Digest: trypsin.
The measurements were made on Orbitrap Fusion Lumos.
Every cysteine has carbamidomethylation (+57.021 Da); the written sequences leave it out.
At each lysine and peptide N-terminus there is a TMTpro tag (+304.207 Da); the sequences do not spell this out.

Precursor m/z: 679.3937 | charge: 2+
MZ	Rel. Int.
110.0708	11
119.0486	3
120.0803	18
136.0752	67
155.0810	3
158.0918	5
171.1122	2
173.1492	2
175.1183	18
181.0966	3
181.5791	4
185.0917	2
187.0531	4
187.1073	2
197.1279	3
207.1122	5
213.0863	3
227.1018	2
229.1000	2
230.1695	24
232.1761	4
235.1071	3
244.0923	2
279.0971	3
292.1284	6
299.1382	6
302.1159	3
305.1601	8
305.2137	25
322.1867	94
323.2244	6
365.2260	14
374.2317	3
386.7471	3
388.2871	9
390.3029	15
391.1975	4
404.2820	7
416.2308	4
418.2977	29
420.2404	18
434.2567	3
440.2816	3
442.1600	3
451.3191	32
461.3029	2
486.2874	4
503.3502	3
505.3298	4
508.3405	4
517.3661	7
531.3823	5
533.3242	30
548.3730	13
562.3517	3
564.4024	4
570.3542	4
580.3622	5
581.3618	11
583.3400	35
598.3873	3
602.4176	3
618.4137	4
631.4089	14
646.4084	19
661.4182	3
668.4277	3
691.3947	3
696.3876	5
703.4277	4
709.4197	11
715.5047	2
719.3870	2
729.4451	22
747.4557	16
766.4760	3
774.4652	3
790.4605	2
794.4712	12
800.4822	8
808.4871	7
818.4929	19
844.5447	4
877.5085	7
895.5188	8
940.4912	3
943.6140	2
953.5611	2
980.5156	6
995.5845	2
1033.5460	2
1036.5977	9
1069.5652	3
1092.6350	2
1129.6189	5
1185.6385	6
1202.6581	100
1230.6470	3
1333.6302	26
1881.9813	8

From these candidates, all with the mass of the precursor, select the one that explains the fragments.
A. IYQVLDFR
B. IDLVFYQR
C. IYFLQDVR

A
Count of matched b and y ions: 8 for A, 5 for B and 4 for C.

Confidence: 0.95
Peak identities:
m/z 120.0803: immonium F
m/z 136.0752: immonium Y
m/z 158.0918: y1-17
m/z 175.1183: y1
m/z 305.1601: y2-17
m/z 305.2137: cleaved tag
m/z 322.1867: y2
m/z 390.3029: a1
m/z 391.1975: internal-YQV
m/z 418.2977: b1
m/z 581.3618: b2
m/z 709.4197: b3
m/z 808.4871: b4
m/z 940.4912: y7
m/z 1036.5977: b6